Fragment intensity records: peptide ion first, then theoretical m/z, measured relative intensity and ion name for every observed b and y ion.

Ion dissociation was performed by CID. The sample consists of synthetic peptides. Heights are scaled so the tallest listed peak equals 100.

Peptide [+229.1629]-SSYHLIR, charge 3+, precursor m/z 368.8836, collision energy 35
175.1190 12 y1
201.1472 3 y3++
269.6766 19 y4++
288.2030 16 y2
351.2083 100 y5++
352.6819 31 b4++
401.2871 46 y3
404.2343 8 b2
409.2239 13 b5++
465.7660 6 b6++
538.3460 8 y4
567.2976 7 b3
704.3565 3 b4

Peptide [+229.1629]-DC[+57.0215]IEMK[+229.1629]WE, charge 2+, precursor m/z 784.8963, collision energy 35
345.1971 25 b1
505.2278 17 b2
618.3119 100 b3
691.3976 14 y3
711.3697 39 b7++
747.3544 38 b4
822.4381 32 y4
878.3950 11 b5
951.4807 21 y5
1064.5648 14 y6
1224.5955 32 y7
1235.6528 1 b6

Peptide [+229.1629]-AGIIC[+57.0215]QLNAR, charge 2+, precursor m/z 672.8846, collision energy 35
246.1561 4 y2
301.2073 34 b1
358.2288 41 b2
360.1990 7 y3
471.3128 100 b3
473.2831 16 y4
584.3969 97 b4
601.3416 17 y5
744.4276 32 b5
761.3723 62 y6
872.4861 57 b6
874.4564 88 y7
985.5702 39 b7
987.5404 17 y8
1044.5619 91 y9
1099.6132 28 b8
1170.6503 30 b9

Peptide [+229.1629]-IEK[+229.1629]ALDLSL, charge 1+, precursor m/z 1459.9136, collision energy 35
472.2969 1 b2
829.5547 11 b3
900.5919 13 b4
988.6240 5 y7
1013.6760 14 b5
1117.6666 5 y8
1128.7029 100 b6
1241.7870 28 b7
1328.8190 16 b8

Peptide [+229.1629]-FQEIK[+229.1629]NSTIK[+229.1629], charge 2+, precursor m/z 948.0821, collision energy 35
376.2757 66 y1
377.2386 16 b1
489.3598 19 y2
505.2972 22 b2
552.8445 5 b5++
574.8738 14 y6++
590.4075 16 y3
609.8660 3 b6++
631.4158 12 y7++
634.3398 56 b3
653.3820 6 b7++
677.4395 20 y4
695.9371 11 y8++
703.9058 32 b8++
747.4238 28 b4
759.9664 54 y9++
760.4479 13 b9++
791.4824 100 y5
1104.6818 43 b5
1148.7404 43 y6
1218.7247 28 b6
1261.8243 31 y7
1305.7567 14 b7
1390.8669 21 y8
1406.8044 22 b8
1518.9255 30 y9
1519.8884 58 b9

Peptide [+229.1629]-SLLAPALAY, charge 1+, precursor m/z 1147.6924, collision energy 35
430.2863 20 b2
534.2922 5 y5
543.3704 56 b3
605.3293 2 y6
614.4075 100 b4
711.4603 4 b5
782.4974 33 b6
895.5814 72 b7
966.6185 78 b8

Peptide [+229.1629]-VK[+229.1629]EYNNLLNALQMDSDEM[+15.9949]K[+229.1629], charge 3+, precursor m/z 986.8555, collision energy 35
329.2386 2 b1
343.7519 4 b2++
376.2757 23 y1
408.2732 2 b3++
489.8049 12 b4++
523.3112 8 y2
546.8263 6 b5++
550.7437 2 y7++
603.8478 23 b6++
614.7730 2 y8++
652.3537 19 y3
660.3898 27 b7++
671.3150 6 y9++
686.4965 6 b2
706.8336 2 y10++
716.9318 58 b8++
763.8550 4 y11++
767.3807 10 y4
773.9533 42 b9++
809.4719 69 b10++
815.5391 6 b3
820.3971 6 y12++
854.4127 29 y5
866.0139 79 b11++
876.9391 2 y13++
930.0432 100 b12++
933.9606 10 y14++
969.4396 50 y6
978.6024 10 b4
995.5634 6 b13++
1053.0769 46 b14++
1092.6454 4 b5
1096.5929 13 b15++
1100.4801 40 y7
1154.1064 31 b16++
1206.6884 6 b6
1218.6277 15 b17++
1228.5387 29 y8
1292.1454 10 b18++
1315.6639 6 y18++
1319.7723 10 b7
1341.6228 15 y9
1412.6599 8 y10
1432.8564 10 b8
1526.7028 10 y11
1546.8993 6 b9
1617.9365 4 b10
1639.7869 4 y12
1731.0205 2 b11

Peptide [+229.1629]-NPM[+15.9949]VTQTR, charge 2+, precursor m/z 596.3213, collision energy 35
175.1190 6 y1
276.1666 1 y2
344.2131 100 b1
376.1920 6 y6++
404.2252 5 y3
424.7184 5 y7++
441.2659 3 b2
505.2729 12 y4
604.3413 4 y5
687.3697 19 b4
751.3767 3 y6
788.4174 14 b5
848.4294 82 y7
916.4760 8 b6
1017.5236 11 b7